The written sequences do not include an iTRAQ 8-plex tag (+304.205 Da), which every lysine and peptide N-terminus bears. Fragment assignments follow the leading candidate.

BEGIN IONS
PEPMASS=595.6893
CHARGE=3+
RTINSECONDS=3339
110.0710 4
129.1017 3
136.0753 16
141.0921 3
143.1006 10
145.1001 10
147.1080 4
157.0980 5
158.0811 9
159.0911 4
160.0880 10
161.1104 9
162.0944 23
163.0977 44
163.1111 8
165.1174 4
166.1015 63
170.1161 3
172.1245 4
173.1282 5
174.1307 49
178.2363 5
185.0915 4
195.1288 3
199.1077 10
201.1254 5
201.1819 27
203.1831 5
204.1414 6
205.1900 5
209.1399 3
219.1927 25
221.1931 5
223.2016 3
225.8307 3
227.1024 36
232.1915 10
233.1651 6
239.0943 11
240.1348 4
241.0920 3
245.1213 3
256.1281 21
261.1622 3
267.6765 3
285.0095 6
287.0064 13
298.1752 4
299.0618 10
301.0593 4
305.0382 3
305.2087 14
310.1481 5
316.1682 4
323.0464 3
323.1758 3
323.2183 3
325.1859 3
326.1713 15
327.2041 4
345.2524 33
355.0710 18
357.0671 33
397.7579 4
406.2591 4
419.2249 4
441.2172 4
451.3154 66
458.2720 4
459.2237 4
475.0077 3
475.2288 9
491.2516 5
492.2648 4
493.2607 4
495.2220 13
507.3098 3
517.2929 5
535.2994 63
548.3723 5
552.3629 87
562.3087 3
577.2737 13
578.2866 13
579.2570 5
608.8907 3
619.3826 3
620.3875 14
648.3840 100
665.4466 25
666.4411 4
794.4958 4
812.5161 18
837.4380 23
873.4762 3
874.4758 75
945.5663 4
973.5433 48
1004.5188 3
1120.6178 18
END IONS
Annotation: 451.3154 = y1 +K; 552.3629 = y2 +T; 665.4466 = y3 +L; 812.5161 = y4 +F; 406.2591 = b1 +T; 535.2994 = b2 +Q[Deamidated]; 648.3840 = b3 +I; 874.4758 = b5 +PE; 973.5433 = b6 +V; 1120.6178 = b7 +F; 267.6765 = y2-H2O 2+; 794.4958 = y4-H2O; 397.7579 = y4-H2O 2+; 517.2929 = b2-H2O; 507.3098 = a2; 620.3875 = a3; 326.1713 = int. PEV; 305.2087 = cleaved tag
Rank 1: TQ[Deamidated]IPEVFLTK
Probability: 0.99
Next best: n/a
Precursor mass error: -4.7 ppm
Matched intensity: 42%
Bond coverage: 8 of 9
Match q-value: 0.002
Source protein: Vitamin D-binding protein (GC, Q3MHN5)
Location: 353-362
Taxon: Bos taurus
Observed mass: 1784.046 Da
Order not shown by the fragments: P4-E5

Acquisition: The biological material was derived from Bos taurus. Conditions of this sample: material: serum; extract: abundant protein depletion (ProteoMiner), tryptic peptides. Digestion: trypsin. Data were collected with HCD fragmentation on LTQ Orbitrap.